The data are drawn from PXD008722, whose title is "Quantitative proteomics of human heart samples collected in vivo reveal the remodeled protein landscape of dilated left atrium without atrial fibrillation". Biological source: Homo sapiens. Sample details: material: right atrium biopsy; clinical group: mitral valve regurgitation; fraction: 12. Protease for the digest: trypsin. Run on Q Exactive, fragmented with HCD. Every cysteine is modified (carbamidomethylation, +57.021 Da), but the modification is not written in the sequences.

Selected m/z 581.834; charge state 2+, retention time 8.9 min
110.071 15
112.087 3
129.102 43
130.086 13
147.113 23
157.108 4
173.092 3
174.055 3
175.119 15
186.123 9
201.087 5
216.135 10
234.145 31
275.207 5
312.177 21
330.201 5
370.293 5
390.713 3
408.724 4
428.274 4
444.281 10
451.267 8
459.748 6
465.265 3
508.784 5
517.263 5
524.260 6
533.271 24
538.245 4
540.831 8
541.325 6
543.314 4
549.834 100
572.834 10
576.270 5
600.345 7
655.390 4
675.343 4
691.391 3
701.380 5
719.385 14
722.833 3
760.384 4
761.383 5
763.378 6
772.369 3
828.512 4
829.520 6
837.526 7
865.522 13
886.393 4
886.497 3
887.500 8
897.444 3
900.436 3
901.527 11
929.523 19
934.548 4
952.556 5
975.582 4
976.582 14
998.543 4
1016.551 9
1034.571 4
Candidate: RKIM(+15.99)SSPLSK
Confidence in the match: good, 90%
Other contenders: none in contention
Modified residues: oxidation on M4 | Chemical formula: C49H91N15O15S | Monoisotopic mass: 1161.6540 Da | Intensity explained: 58% | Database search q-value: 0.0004 | Neutral mass: 1161.653 Da
What each peak is:
110.071 15 ?
112.087 3 R-NH3 immonium
129.102 43 y1-H2O
130.086 13 y1-NH3
147.113 23 y1
157.108 4 ?
173.092 3 ?
174.055 3 ?
175.119 15 ?
186.123 9 ?
201.087 5 ?
216.135 10 y2-H2O
234.145 31 y2
275.207 5 ?
312.177 21 ?
330.201 5 y3-NH3
370.293 5 a3
390.713 3 ?
408.724 4 b7++
428.274 4 ?
444.281 10 y4
451.267 8 ?
459.748 6 ?
465.265 3 b8++
508.784 5 b9++
517.263 5 ?
524.260 6 ?
533.271 24 ?
538.245 4 ?
540.831 8 ?
541.325 6 ?
543.314 4 ?
549.834 100 prec-CH4SO++
572.834 10 prec-H2O++
576.270 5 ?
600.345 7 ?
655.390 4 b6-CH4SO
675.343 4 ?
691.391 3 a6
701.380 5 b6-H2O
719.385 14 b6
722.833 3 ?
760.384 4 ?
761.383 5 ?
763.378 6 ?
772.369 3 ?
828.512 4 ?
829.520 6 ?
837.526 7 ?
865.522 13 b8-CH4SO
886.393 4 ?
886.497 3 ?
887.500 8 ?
897.444 3 ?
900.436 3 ?
901.527 11 a8
929.523 19 b8
934.548 4 ?
952.556 5 b9-CH4SO
975.582 4 ?
976.582 14 ?
998.543 4 b9-H2O
1016.551 9 b9
1034.571 4 ?